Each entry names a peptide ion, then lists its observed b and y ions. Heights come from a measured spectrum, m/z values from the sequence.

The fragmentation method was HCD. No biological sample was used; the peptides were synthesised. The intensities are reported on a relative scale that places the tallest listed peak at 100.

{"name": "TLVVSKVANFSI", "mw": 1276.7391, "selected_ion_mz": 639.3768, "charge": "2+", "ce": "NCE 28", "masses": [132.102, 215.139, 219.134, 314.207, 366.202, 413.276, 456.779, 480.245, 482.777, 500.308, 530.313, 532.311, 551.282, 573.830, 628.403, 650.351, 727.471, 778.446, 798.508, 865.478, 912.551, 964.546, 1059.620, 1063.615, 1146.652, 1176.699], "heights": [8, 100, 29, 41, 5, 7, 1, 2, 1, 3, 3, 1, 1, 1, 1, 1, 4, 5, 6, 25, 7, 32, 5, 31, 2, 1], "ann": ["y1", "b2", "y2", "b3", "y3", "b4", "b9(2+)", "y4", "y9(2+)", "b5", "b10(2+)", "y10(2+)", "y5", "b11(2+)", "b6", "y6", "b7", "y7", "b8", "y8", "b9", "y9", "b10", "y10", "b11", "y11"]}

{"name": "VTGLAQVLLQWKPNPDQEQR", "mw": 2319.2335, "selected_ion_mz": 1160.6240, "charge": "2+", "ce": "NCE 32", "masses": [175.119, 303.178, 560.279, 570.325, 649.318, 669.393, 669.401, 772.358, 782.477, 826.431, 895.561, 975.513, 983.454, 1023.620, 1060.566, 1111.549, 1209.699, 1297.628, 1425.687, 1538.771, 1651.855, 1750.923], "heights": [9, 11, 20, 17, 5, 23, 23, 12, 12, 7, 10, 8, 100, 6, 11, 30, 5, 23, 19, 15, 12, 5], "ann": ["y1", "y2", "y4", "b6", "y10(2+)", "b7", "b12(2+)", "y6", "b8", "y13(2+)", "b9", "y16(2+)", "y8", "b10", "y18(2+)", "y9", "b11", "y10", "y11", "y12", "y13", "y14"]}

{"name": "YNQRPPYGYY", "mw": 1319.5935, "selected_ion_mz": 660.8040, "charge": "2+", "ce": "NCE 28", "masses": [182.081, 278.114, 330.167, 345.145, 378.693, 402.166, 406.172, 460.225, 488.735, 522.251, 562.273, 565.229, 570.267, 579.272, 659.326, 662.282, 756.379, 759.335, 915.436, 919.442, 976.464, 1043.495, 1139.527, 1157.537], "heights": [64, 24, 4, 29, 1, 4, 6, 4, 20, 1, 67, 1, 33, 3, 4, 6, 5, 79, 40, 38, 100, 60, 46, 24], "ann": ["y1", "b2", "b5(2+)", "y2", "b6(2+)", "y3", "b3", "b7(2+)", "b8(2+)", "y8(2+)", "b4", "y4", "b9(2+)", "y9(2+)", "b5", "y5", "b6", "y6", "y7", "b7", "b8", "y8", "b9", "y9"]}

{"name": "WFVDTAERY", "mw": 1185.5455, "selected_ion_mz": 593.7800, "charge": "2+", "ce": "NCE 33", "masses": [182.081, 334.155, 338.182, 433.223, 467.225, 538.262, 548.250, 639.310, 649.298, 754.337, 853.405, 1000.473], "heights": [2, 28, 11, 2, 7, 17, 1, 56, 1, 61, 100, 38], "ann": ["y1", "b2", "y2", "b3", "y3", "y4", "b4", "y5", "b5", "y6", "y7", "y8"]}

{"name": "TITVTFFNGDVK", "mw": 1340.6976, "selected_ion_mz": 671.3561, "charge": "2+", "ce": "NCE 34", "masses": [147.113, 215.139, 246.181, 316.187, 361.208, 413.708, 415.255, 418.230, 532.273, 679.341, 826.409, 927.457, 1026.526, 1127.573], "heights": [10, 77, 28, 32, 6, 1, 2, 23, 34, 48, 44, 100, 26, 73], "ann": ["y1", "b2", "y2", "b3", "y3", "y7(2+)", "b4", "y4", "y5", "y6", "y7", "y8", "y9", "y10"]}

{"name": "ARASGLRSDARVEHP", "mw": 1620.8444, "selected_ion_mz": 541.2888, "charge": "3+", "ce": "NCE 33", "masses": [116.071, 228.146, 253.130, 354.693, 356.714, 457.744, 685.368, 697.860, 708.379, 753.898, 914.480], "heights": [90, 13, 21, 32, 12, 100, 66, 30, 32, 26, 18], "ann": ["y1", "b2", "y2", "y6(2+)", "b7(2+)", "b9(2+)", "b13(2+)", "y13(2+)", "y6", "b14(2+)", "b9"]}

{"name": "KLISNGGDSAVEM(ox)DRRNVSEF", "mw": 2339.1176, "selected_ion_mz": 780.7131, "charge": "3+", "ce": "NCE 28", "masses": [166.086, 242.186, 355.270, 442.302, 454.241, 511.754, 556.345, 585.272, 699.328, 734.846, 751.373, 778.362, 785.415, 835.876, 864.386, 892.897, 907.474, 949.919, 993.435, 1049.977, 1106.519], "heights": [3, 17, 26, 5, 27, 1, 2, 4, 3, 1, 2, 27, 5, 2, 7, 26, 7, 29, 100, 93, 42], "ann": ["y1", "b2", "b3", "b4", "y7(2+)", "y8(2+)", "b5", "y9(2+)", "y11(2+)", "y12(2+)", "y6", "y13(2+)", "b8", "y14(2+)", "y15(2+)", "y16(2+)", "y7", "y17(2+)", "y18(2+)", "y19(2+)", "y20(2+)"]}